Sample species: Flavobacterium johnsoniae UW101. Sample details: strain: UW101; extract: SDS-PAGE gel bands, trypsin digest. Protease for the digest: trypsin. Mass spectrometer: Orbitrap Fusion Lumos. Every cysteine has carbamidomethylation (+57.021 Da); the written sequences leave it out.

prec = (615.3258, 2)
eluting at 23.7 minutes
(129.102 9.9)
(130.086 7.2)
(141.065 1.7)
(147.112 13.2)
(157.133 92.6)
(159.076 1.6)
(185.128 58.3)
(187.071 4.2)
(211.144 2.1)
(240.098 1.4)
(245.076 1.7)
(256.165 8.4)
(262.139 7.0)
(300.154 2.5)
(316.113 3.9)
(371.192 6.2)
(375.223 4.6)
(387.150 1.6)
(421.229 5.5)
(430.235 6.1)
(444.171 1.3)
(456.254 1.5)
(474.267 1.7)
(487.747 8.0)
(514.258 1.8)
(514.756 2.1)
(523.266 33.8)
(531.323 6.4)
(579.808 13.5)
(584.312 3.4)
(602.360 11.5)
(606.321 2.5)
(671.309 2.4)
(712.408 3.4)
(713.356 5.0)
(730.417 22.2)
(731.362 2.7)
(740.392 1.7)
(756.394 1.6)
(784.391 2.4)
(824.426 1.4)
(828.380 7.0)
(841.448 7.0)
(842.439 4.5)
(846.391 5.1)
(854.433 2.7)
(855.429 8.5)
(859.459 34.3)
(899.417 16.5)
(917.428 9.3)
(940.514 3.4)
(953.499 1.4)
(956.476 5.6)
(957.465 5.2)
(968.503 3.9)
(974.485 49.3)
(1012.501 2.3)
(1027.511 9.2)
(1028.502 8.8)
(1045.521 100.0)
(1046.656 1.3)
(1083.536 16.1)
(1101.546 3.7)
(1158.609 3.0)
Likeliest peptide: ALADEQARLDK (firm, 99%)
Calculated monoisotopic mass: 1228.6412 Da
Precursor error: -3.3 ppm
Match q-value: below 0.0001
Protein match: OmpA/MotB domain protein (Fjoh_0831, A5FLP9)
Organism: Flavobacterium johnsoniae
Order not fixed by the main ion series: none
Labelled peaks:
| m/z | ion |
|---|---|
| 129.102 | y1-H2O |
| 130.086 | y1-NH3 |
| 147.112 | y1 |
| 157.133 | a2 |
| 159.076 | AD-CO internal |
| 185.128 | b2 |
| 187.071 | AD internal |
| 245.076 | DE internal |
| 256.165 | b3 |
| 262.139 | y2 |
| 300.154 | LAD internal |
| 316.113 | ADE internal |
| 371.192 | b4 |
| 375.223 | y3 |
| 421.229 | y7-H2O^2 |
| 430.235 | y7^2 |
| 444.171 | ADEQ internal |
| 456.254 | ARLD internal |
| 487.747 | y8^2 |
| 514.258 | y9-H2O^2 |
| 514.756 | y9-NH3^2 |
| 523.266 | y9^2 |
| 531.323 | y4 |
| 579.808 | y10^2 |
| 602.360 | y5 |
| 606.321 | p-H2O^2 |
| 712.408 | y6-H2O |
| 730.417 | y6 |
| 841.448 | y7-H2O |
| 842.439 | y7-NH3 |
| 855.429 | b8 |
| 859.459 | y7 |
| 956.476 | y8-H2O |
| 957.465 | y8-NH3 |
| 974.485 | y8 |
| 1027.511 | y9-H2O |
| 1028.502 | y9-NH3 |
| 1045.521 | y9 |
| 1083.536 | b10 |
| 1158.609 | y10 |